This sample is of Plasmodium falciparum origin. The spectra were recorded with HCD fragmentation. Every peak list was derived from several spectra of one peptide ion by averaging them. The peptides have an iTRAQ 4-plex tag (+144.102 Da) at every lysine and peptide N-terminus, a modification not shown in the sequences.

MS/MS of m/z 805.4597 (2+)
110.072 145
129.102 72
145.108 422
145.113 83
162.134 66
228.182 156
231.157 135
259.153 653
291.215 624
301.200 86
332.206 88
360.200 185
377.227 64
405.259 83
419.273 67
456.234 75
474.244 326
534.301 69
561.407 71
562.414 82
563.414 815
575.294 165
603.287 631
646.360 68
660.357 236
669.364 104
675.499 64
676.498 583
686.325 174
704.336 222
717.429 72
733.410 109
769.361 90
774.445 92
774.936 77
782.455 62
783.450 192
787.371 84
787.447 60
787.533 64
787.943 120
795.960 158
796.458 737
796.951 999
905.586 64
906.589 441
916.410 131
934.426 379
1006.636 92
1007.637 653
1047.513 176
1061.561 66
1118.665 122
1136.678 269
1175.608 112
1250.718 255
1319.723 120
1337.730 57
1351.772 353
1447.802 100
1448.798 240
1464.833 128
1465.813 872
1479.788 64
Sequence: NTNETTEIKK (high)
Molecular formula: C60[13C]9H120N17[15N]3O23
Calculated mass: 1608.9048 Da
Matched intensity: 70%
Backbone bonds with an ion: 8 of 9
Marked peaks:
cleaved tag: 145.108
a1: 231.157
b1: 259.153
y1: 291.215
a2: 332.206
b2: 360.200
b3-18: 456.234
b3: 474.244
y2: 563.414
a4: 575.294
b4: 603.287
b9^2: 660.357
y3: 676.498
b5-18: 686.325
b5: 704.336
b6-18: 787.371
y4-18: 787.533
prec-18^2: 796.458
prec-17^2: 796.951
y5: 906.589
b7-18: 916.410
b7: 934.426
y6: 1007.637
b8: 1047.513
y7-18: 1118.665
y7: 1136.678
y8: 1250.718
y9: 1351.772